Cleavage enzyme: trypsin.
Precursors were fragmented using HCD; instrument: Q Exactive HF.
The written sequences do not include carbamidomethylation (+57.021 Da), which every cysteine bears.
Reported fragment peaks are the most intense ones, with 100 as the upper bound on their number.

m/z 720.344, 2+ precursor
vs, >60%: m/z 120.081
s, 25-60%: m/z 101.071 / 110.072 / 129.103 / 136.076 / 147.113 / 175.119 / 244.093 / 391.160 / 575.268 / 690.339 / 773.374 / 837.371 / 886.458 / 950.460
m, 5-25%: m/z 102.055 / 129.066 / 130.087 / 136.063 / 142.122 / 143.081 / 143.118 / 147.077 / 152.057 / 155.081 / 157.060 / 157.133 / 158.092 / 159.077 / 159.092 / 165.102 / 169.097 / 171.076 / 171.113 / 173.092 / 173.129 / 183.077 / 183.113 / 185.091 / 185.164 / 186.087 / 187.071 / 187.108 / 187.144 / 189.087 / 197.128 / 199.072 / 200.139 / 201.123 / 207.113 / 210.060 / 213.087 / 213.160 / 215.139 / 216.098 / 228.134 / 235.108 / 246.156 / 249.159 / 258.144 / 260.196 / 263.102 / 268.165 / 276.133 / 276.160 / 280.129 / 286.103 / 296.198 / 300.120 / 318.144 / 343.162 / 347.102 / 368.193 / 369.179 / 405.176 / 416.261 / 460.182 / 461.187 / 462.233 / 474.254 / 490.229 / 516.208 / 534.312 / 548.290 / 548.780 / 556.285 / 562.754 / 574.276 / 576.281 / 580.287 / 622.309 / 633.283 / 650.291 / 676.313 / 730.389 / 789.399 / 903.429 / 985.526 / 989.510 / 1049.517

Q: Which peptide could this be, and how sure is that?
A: FDQVLM(+15.99)NCGLAR
Confidence: confident
Also possible: none close

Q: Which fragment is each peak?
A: 101.071 imm(Q); 120.081 imm(F); 158.092 y1-NH3; 175.119 y1; 235.108 a2; 246.156 y2; 263.102 b2; 343.162 internal-DQV; 391.160 b3; 416.261 y4; 462.233 a4; 490.229 b4; 690.339 y6; 773.374 y7-CH4SO; 837.371 y7; 886.458 y8-CH4SO; 950.460 y8; 985.526 y9-CH4SO; 1049.517 y9

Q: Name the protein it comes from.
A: KH domain-containing protein akap-1 (akap-1, Q09285, Caenorhabditis elegans), residues 818 to 829.

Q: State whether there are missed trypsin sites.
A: Count: 0.

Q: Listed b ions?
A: b2, b3 and b4.